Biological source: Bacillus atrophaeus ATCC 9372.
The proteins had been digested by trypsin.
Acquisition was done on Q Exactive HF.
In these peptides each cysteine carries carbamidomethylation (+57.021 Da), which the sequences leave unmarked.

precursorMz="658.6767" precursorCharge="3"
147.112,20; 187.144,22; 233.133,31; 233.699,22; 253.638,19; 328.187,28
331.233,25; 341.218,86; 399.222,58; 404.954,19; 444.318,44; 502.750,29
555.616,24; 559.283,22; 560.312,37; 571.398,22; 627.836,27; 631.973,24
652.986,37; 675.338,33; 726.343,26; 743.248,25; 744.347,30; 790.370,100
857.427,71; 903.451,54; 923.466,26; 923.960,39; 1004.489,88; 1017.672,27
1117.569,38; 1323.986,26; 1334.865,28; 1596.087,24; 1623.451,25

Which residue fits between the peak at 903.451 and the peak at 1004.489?
gap=101.038; residue=threonine (T); residue mass=101.048

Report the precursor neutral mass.
1973.008 Da, i.e. (m/z − 1.00728) × 3.

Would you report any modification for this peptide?
No, nothing to report.

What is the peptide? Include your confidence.
KAAENETLLTLDDQERK - almost certain

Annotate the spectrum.
147.112: y1
502.750: y8++
559.283: y9++
560.312: y4
652.986: prec-NH3+++
675.338: y5
726.343: b7-H2O
744.347: b7
790.370: y6
857.427: b8
903.451: y7
923.466: y16++
923.960: y16++ isotope
1004.489: y8
1117.569: y9

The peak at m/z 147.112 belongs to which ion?
For m/z 147.112, the assignment is y1: the last residue (K), charge 1+.

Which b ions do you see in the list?
b7 and b8.